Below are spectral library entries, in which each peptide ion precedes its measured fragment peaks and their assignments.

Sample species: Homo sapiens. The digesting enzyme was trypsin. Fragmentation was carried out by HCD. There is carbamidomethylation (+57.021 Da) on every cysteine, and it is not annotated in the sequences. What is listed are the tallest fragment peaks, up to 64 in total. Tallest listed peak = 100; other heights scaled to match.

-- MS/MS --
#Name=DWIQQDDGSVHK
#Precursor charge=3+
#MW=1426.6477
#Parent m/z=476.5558
   mass/charge              I     assignment
       101.071             17     Q immonium
       102.055             19
       110.071             30     H immonium
       120.081             79
       129.066             13
       129.102             71         y1-H2O
       130.065             14
       130.086             36         y1-NH3
       131.118             15
       132.081             24
       136.076             30
       143.045             29
       147.113             62             y1
       157.133             11
       159.092             11     W immonium
       187.087             22
       195.076             13
       201.123             34
       212.103             10
       213.087             13
       216.134             10
       219.113             11
       229.154             11
       234.145             55
       240.098             20
       241.081             14
       242.149             24
       247.108             13
       256.108             11
       258.144             14
       262.140             25
       266.161             10         y2-H2O
       274.118            100             a2
       276.154             11
       277.118             11
       284.102             23         b2-H2O
       284.171             22             y2
       302.113             54             b2
       312.119              9
       347.229             21
       434.695             10      y8-NH3 2+
       458.250              9
       467.240             93
       489.718             14
       490.212             12
       498.230             39      y9-H2O 2+
       498.724             39      y9-NH3 2+
       527.295             21             y5
       546.261              9
       547.307             36
       587.245             22
       591.282              9
       614.817             10
       623.340             25
       642.319             18             y6
       656.796             13
       657.293             19
       660.393             18
       692.341              9
       694.378             30
       723.321             20
       757.344             22             y7
       868.376             21         y8-NH3
       885.405             22             y8
Conf.: 0.99

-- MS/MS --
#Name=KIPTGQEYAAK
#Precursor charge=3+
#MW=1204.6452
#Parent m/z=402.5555
   mass/charge              I     assignment
       101.071              7     Q immonium
       102.055             19     E immonium
       110.071             17
       119.082              9
       120.081              6
       124.039              7
       129.102            100         y1-H2O
       130.050              7
       130.086             24         y1-NH3
       133.043              4
       136.075             31     Y immonium
       141.066             29
       147.113             34             y1
       148.060              4
       157.097              7
       159.076             30
       171.112              6
       183.149              6
       187.071             14
       187.107             11
       199.107              6
       200.139              4         y2-H2O
       205.100              6
       211.144              7
       211.641              4      b4-H2O 2+
       218.150             12             y2
       226.154              8
       235.121              6
       239.114              4
       242.186             10             b2
       262.085              4
       273.156              5
       289.187             12             y3
       310.175             13
       322.192              4
       370.709              6
       373.207              7
       379.713              7
       384.187              4      int(PTGQ)
       396.529              4
       397.208              3
       399.144              5
       409.734              5
       418.739              4
       444.244              6
       450.723              4      b8-NH3 2+
       452.250             13             y4
       459.727              7
       500.192              3
       501.242              4
       510.250             11
       514.335              5
       520.312             17
       552.820              5
       553.328              5
       563.285              5         y5-H2O
       571.282              5
       581.293             13             y5
       602.357              3
       621.360              6
       692.322              5         y6-NH3
       740.406              5
       749.341              4         y7-NH3
       758.412              8
Conf.: 0.99